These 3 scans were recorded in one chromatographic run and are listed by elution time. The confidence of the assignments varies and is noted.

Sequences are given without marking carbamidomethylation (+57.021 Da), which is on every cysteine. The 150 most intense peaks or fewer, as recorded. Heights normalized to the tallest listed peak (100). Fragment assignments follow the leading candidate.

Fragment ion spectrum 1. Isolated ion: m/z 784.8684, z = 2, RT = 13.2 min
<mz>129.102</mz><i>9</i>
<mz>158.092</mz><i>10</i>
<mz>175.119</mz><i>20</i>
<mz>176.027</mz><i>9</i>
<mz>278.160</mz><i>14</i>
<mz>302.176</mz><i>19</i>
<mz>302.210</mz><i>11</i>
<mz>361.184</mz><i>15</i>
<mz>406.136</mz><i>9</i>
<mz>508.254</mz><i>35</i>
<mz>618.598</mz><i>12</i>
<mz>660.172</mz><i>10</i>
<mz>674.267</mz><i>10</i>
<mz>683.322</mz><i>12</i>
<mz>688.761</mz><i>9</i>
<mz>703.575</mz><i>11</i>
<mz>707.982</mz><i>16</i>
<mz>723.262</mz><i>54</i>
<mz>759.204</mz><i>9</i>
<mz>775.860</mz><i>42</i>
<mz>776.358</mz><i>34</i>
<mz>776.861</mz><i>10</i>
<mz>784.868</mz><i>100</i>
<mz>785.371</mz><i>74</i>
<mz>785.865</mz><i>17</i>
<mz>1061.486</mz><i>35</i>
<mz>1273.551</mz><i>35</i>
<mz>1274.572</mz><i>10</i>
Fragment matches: 158.09: y(1)-NH3, 175.12: y(1), 278.16: b(2)-H2O, 361.18: y(3), 508.25: b(4), 775.86: p-H2O^2, 776.36: p-H2O^2 13C, 776.86: p-H2O^2 13C2, 784.87: p^2, 785.37: p^2 13C, 1061.49: y(11), 1273.55: y(13)
Leading candidate: [Acetyl]-PRPDGSSTPAAEGER
Probability correct: 90%
Intensity explained: 65%

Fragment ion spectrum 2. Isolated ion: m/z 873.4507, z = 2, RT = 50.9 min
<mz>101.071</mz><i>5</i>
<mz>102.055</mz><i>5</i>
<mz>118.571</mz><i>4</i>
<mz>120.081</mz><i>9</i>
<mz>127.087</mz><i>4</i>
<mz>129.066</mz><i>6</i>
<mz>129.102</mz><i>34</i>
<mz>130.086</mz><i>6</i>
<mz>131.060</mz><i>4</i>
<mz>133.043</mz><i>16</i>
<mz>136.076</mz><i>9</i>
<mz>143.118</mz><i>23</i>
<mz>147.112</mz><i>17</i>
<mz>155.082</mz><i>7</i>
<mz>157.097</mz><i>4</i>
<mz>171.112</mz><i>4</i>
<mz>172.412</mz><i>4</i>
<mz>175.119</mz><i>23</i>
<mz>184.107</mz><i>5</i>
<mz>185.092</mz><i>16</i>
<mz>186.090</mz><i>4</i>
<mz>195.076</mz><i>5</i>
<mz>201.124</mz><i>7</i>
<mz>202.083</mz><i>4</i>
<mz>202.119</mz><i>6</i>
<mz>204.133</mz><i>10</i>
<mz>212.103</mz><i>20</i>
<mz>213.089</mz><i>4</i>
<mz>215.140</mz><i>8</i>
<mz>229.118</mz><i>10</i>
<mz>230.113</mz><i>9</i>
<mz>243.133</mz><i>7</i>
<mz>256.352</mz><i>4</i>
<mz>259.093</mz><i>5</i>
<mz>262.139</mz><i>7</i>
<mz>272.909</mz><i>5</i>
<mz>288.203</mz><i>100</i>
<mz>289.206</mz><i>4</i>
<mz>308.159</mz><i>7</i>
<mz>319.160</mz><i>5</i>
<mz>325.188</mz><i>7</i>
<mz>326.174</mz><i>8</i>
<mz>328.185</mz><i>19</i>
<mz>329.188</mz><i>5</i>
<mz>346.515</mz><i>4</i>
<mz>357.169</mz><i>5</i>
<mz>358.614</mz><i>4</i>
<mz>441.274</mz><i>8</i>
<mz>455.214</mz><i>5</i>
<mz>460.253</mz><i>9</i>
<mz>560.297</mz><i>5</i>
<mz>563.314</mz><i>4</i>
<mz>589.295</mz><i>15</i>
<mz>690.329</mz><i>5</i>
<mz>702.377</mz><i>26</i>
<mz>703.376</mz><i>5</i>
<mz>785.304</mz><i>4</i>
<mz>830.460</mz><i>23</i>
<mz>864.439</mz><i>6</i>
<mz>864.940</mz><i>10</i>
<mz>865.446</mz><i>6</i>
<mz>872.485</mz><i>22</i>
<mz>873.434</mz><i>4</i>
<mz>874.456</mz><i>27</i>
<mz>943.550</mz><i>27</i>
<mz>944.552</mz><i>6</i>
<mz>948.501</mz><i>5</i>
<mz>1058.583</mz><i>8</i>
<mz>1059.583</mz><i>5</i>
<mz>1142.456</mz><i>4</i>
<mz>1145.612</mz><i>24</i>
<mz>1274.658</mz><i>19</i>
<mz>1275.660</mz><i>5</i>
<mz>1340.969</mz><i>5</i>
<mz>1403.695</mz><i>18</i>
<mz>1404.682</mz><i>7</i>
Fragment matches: 101.07: a(1), 102.06: immonium E, 175.12: y(1), 201.12: int(DL-CO), 202.12: a(2), 212.10: b(2)-H2O, 213.09: b(2)-NH3, 215.14: int(TL), 229.12: int(DL), 230.11: b(2), 243.13: int(LE), 259.09: int(EE), 288.20: y(2), 289.21: y(2) 13C, 325.19: b(3)-H2O, 326.17: b(3)-NH3, 455.21: b(4)-NH3, 460.25: y(4), 589.30: y(5), 702.38: y(6), 703.38: y(6) 13C, 864.44: p-H2O^2, 864.94: p-NH3^2, 865.45: p-NH3^2 13C, 943.55: y(8), 944.55: y(8) 13C, 1058.58: y(9), 1059.58: y(9) 13C, 1145.61: y(10), 1274.66: y(11), 1275.66: y(11) 13C, 1403.70: y(12)
Leading candidate: QTLEESDLKLEGDLR
Probability correct: 99%
Intensity explained: 53%

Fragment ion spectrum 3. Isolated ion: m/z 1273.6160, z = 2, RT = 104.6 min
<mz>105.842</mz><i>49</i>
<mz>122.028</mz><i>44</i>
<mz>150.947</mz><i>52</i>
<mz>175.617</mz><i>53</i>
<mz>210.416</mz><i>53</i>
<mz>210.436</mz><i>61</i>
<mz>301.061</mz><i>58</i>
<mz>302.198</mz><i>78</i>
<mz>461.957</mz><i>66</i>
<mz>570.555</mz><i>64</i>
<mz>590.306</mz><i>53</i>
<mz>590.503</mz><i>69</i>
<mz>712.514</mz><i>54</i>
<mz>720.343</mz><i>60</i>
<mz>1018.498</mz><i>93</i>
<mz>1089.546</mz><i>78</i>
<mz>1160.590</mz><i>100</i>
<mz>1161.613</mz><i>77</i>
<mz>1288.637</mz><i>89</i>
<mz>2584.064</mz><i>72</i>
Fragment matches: 720.34: y(6), 1018.50: y(9), 1089.55: y(10), 1160.59: y(11), 1288.64: y(12)
Leading candidate: SPSTLSQEDAELQAAINASLEESR
Probability correct: 60%

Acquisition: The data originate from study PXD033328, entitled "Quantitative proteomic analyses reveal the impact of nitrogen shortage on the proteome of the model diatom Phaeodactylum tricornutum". Sample from Phaeodactylum tricornutum. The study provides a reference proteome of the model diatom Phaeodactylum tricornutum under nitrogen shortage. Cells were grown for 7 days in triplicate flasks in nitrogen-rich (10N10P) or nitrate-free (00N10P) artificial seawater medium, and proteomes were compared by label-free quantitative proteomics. The sample: strain: Pt1 CCMP2561; material: cells; time: 7 days. The peptides come from proteins digested with trypsin. Fragmentation by HCD; spectra measured on Q Exactive HF.